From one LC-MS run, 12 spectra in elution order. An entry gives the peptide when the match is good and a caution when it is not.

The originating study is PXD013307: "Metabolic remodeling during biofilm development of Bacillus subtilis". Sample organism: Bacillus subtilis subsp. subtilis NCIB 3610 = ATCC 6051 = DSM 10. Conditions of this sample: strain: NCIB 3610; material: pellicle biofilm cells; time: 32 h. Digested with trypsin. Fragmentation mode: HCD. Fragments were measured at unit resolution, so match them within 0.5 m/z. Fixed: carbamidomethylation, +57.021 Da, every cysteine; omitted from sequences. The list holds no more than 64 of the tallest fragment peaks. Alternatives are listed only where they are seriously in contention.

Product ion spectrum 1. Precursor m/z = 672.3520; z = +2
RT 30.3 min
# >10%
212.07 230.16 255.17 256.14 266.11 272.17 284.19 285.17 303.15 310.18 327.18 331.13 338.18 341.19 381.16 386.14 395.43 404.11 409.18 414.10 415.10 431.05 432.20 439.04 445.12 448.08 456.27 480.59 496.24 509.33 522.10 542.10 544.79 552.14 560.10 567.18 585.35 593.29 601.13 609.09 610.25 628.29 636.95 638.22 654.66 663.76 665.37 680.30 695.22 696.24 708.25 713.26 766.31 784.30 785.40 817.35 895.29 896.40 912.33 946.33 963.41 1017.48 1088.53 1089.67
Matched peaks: b3 at 256.14; y7²⁺ at 409.18; y10²⁺ at 544.79; y10 at 1088.53; y12²⁺ at 636.95; y9 at 1017.48; y6 at 680.30; y7 at 817.35; y3 at 381.16; y2 at 310.18; y9²⁺ or b6-H2O at 509.33; b4 at 327.18; y8 at 946.33; b10 at 963.41; y10 isotope at 1089.67; y4 at 496.24
Candidate peptides:
1. AAIAAEHALDAYK: 99%
Molecular formula: C60H94N16O19; Organism: Bacillus subtilis

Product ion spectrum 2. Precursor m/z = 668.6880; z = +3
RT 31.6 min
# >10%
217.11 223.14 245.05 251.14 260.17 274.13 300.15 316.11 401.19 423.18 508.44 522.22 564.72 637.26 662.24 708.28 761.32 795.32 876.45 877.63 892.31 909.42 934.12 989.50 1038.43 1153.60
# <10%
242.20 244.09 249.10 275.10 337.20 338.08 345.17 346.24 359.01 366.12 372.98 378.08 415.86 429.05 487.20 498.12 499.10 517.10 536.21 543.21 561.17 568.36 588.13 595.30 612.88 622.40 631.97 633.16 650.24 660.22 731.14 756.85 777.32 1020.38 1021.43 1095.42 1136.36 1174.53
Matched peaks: b2 at 251.14; a2 at 223.14; y16²⁺ at 877.63; y8 at 876.45; y9 at 989.50; y7 at 761.32; b10²⁺ at 564.72; b9²⁺ at 508.44; y6 at 662.24; y17²⁺ at 934.12; y11 at 1174.53; a5 at 536.21; b3-H2O at 346.24; b11²⁺ at 622.40; y3 at 345.17; y5-H2O at 543.21; y11²⁺ at 588.13; y5 at 561.17; b7²⁺ at 415.86
Candidate peptides:
1. HLIEAHEGKIDVTSELGR: 99%
Molecular formula: C86H142N26O29; Organism: Bacillus subtilis

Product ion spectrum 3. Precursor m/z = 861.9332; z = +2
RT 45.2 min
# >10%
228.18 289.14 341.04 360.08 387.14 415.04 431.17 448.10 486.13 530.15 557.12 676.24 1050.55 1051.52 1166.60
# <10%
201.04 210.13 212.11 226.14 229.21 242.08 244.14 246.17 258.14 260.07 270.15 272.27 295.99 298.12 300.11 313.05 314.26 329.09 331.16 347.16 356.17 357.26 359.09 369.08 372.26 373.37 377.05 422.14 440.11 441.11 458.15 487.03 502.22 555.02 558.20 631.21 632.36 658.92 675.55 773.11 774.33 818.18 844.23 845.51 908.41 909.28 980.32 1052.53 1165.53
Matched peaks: b3-H2O at 228.18; b4-H2O at 341.04; y9 at 1050.55; a6 at 530.15; y2 at 260.07; y3 at 373.37; a4 at 331.16; y4 at 502.22; y7 at 908.41; y2-H2O at 242.08; b4 at 359.09; b3 at 246.17; y3-NH3 at 356.17; y10 at 1165.53; y5 at 631.21; y7 isotope at 909.28
Candidate peptides:
1. ASSIQADAANYEELLK: 99%
Molecular formula: C74H119N19O28; Organism: Bacillus subtilis

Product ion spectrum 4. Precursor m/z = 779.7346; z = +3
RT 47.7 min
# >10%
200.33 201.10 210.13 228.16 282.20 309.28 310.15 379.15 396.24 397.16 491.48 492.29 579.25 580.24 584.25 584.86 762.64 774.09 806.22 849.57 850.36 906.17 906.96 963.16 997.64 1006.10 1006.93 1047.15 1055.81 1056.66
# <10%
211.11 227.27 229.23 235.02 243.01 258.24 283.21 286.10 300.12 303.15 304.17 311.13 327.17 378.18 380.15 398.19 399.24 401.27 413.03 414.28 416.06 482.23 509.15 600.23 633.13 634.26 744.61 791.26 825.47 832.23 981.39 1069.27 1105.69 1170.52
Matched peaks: y18²⁺ at 1055.81; y14²⁺ at 849.57; y17²⁺ at 1006.10; y15²⁺ at 906.17; prec-H2O³⁺ at 774.09; y4 at 579.25; y13²⁺ at 806.22; b2 at 228.16; b2-H2O at 210.13; y7²⁺ at 491.48; y9²⁺ at 584.25; y12²⁺ at 762.64; b4-NH3 at 397.16; y4 isotope at 580.24; b3-NH3 at 310.15; b3-H2O at 309.28; b4-H2O at 396.24; b3 at 327.17; y2-NH3 at 286.10; b11 at 1170.52; y6 at 825.47; y2 at 303.15; y7 at 981.39; b4 at 414.28
Candidate peptides:
1. QVVSLISSQIDADRMDYLQR: 99%
Molecular formula: C99H165N29O34S; Organism: Bacillus subtilis

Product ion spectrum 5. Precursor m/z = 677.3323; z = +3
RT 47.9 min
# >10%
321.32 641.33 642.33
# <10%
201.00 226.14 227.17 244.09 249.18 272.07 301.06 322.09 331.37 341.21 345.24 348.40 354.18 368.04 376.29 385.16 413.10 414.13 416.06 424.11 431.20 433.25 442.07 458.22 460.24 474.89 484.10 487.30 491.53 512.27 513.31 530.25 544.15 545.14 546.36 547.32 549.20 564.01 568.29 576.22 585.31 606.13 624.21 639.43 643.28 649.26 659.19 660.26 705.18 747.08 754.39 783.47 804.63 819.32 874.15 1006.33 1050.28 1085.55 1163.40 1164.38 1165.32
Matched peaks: y7 at 641.33; y7 isotope at 642.33; y7²⁺ at 321.32; y6 at 544.15; y5 at 487.30; y8 at 754.39; b4 at 458.22; b11 at 1163.40; b3 at 272.07; y3 at 345.24
Candidate peptides:
1. AAEWSGCSAENLIPGAAGLR: 99%
Molecular formula: C86H136N26O29S; Organism: Bacillus subtilis

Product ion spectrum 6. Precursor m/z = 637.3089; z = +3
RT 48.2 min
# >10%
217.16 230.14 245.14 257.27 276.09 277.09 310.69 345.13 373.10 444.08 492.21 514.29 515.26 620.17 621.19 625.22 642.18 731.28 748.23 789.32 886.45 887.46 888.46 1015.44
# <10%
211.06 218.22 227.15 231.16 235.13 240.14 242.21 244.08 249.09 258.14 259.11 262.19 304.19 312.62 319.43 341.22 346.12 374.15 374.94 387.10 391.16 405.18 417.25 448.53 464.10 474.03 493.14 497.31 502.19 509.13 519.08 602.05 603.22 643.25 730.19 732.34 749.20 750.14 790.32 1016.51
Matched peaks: y7 at 886.45; y4 at 514.29; y7 isotope at 887.46; y7²⁺ at 444.08; b3 at 345.13; y4 isotope at 515.26; y5 at 642.18; b2 at 230.14; b6 at 748.23; b4 at 492.21; b5 at 620.17; y6 at 789.32; b6-NH3 at 731.28; y8 at 1015.44; b6 isotope at 749.20; y5 isotope at 643.25; y4-NH3 at 497.31; y6 isotope at 790.32; y3 at 417.25; y2 at 304.19; b6-H2O at 730.19; b4 isotope at 493.14; b6-NH3 isotope at 732.34
Candidate peptides:
1. TQDFQQFEPFQPIER: 99%
Molecular formula: C87H124N22O27; Organism: Bacillus subtilis

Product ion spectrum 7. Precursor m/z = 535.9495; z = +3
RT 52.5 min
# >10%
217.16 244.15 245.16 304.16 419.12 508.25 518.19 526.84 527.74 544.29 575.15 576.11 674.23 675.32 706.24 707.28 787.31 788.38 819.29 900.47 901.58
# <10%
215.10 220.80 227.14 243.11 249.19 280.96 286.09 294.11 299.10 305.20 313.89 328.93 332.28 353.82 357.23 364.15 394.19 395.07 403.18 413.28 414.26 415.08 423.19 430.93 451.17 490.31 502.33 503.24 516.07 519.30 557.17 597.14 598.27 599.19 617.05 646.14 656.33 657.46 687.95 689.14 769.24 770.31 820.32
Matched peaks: y5 at 575.15; y6 at 706.24; b7 at 787.31; y2 at 304.16; b6 at 674.23; y7 at 819.29; b8 at 900.47; y5 isotope at 576.11; y4 at 518.19; b7 isotope at 788.38; y6 isotope at 707.28; b6 isotope at 675.32; y3 at 419.12; b8 isotope at 901.58; b2 at 244.15; b5-H2O or y5-H2O at 557.17; y6²⁺ at 353.82; y7 isotope at 820.32; b6-H2O at 656.33; y4 isotope at 519.30; b7²⁺ at 394.19; y2-H2O at 286.09
Candidate peptides:
1. KDPFSVLIMGVDER: 99%
Molecular formula: C71H116N18O22S

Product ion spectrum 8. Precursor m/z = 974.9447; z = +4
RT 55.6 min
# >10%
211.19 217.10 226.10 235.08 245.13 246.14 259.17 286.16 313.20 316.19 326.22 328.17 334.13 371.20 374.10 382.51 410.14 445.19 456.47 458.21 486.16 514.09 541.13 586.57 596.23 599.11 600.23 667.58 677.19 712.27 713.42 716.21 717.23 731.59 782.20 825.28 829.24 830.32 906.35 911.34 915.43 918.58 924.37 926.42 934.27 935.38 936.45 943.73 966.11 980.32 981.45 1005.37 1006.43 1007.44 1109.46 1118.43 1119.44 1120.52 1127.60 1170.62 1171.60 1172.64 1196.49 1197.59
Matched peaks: y24³⁺ or y16²⁺ at 924.37; y10 at 1170.62; y5 at 599.11; y6 at 712.27; y10 isotope at 1171.60; b13-H2O at 1196.49; b10 at 911.34; y4 at 486.16; y3 at 371.20; b13-H2O isotope at 1197.59; b7 at 596.23; y8 at 926.42; y5 isotope at 600.23; y6 isotope at 713.42; y7 at 825.28; b11-H2O at 980.32; b5 at 410.14; b2 at 211.19; b12-H2O at 1109.46
Candidate peptides:
1. LPAGAGEGEESESFADEEMNPQSSNYPFTILLDSHK: 90%
Molecular formula: C168H250N42O63S; Organism: Bacillus subtilis

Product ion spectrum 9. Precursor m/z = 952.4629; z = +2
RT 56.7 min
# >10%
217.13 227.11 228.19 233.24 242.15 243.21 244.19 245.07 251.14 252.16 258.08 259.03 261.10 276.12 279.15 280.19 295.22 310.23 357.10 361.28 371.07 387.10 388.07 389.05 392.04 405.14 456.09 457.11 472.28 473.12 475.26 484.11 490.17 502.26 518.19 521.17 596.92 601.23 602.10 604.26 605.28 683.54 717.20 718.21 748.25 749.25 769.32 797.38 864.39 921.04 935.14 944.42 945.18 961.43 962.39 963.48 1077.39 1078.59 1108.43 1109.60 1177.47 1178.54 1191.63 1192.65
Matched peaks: y8 at 961.43; b2 at 279.15; a2 at 251.14; y5 at 604.26; y9 at 1108.43; b3 at 392.04; y7 at 864.39; y3 at 361.28; y5 isotope at 605.28; y6 at 717.20; b2-H2O at 261.10; y4 at 490.17; b4 at 521.17
Candidate peptides:
1. MFIEQM[Oxidation]FPFINESVR: 99%
Molecular formula: C87H130N20O24S2; Organism: Bacillus subtilis

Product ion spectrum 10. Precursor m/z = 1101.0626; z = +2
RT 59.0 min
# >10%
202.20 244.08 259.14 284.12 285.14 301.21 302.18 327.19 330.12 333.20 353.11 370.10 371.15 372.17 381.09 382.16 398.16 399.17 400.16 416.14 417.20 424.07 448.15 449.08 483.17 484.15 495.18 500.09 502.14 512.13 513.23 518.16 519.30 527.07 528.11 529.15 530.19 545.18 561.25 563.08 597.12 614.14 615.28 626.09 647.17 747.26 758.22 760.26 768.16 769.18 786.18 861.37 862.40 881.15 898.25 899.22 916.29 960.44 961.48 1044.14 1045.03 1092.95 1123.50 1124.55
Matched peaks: b6-NH3 at 513.23; y4 at 518.16; y3 at 371.15; y3-H2O at 353.11; y5 at 647.17; b6-H2O at 512.13; b3 at 259.14; b4 at 330.12; b5 at 417.20; b8 at 758.22; b2 at 202.20; y20²⁺ at 1044.14; a6 at 502.14; y4 isotope at 519.30; y6 at 760.26
Candidate peptides:
1. NSGASLIDLGDDVALLEFHSK: 99%
Molecular formula: C96H153N25O34; Organism: Bacillus subtilis

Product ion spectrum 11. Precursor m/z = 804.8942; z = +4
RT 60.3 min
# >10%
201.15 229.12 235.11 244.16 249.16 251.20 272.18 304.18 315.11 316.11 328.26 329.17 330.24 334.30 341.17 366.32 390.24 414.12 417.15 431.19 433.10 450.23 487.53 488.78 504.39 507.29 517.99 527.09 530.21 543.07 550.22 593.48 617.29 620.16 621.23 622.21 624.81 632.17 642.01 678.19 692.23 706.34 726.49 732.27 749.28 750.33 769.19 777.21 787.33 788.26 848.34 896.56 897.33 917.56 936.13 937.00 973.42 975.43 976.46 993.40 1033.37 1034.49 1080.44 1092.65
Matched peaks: y10 at 1033.37; y9²⁺ at 488.78; b3 at 244.16; y9 at 976.46; a4 at 329.17; b20²⁺ at 1092.65; b6 at 617.29; b5 at 504.39; y4 at 450.23; y10 isotope at 1034.49
Candidate peptides:
1. AGDLM[Oxidation]IITDHINFMGTNPLIGPNEADFGAR: 55%

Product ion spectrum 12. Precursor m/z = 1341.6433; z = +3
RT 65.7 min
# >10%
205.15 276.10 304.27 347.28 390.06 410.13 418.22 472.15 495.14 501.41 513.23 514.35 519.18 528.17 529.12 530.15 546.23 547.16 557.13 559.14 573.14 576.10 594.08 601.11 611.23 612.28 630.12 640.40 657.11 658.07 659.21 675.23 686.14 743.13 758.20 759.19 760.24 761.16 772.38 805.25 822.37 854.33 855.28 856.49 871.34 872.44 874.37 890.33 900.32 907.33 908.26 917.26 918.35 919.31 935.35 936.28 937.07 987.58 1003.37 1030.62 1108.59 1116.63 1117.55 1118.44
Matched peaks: b9 at 935.35; y5 at 546.23; y10 at 1116.63; b9 isotope at 936.28; b5 at 519.18; y4 at 418.22; y2 or b3 at 276.10; b7 at 675.23; y10 isotope at 1117.55; b8 at 822.37; b2 at 205.15; y8 at 874.37; y9 at 1003.37; y7 at 760.24; y3 at 347.28; y5 isotope at 547.16; b6 at 576.10; b4 at 390.06; y5-H2O at 528.17
Candidate peptides:
1. GM[Oxidation]ANEGVFLPPSQFEGLFLSTAHTDEDIENTIQAAEK: 90%
Molecular formula: C176H268N44O62S; Organism: Bacillus subtilis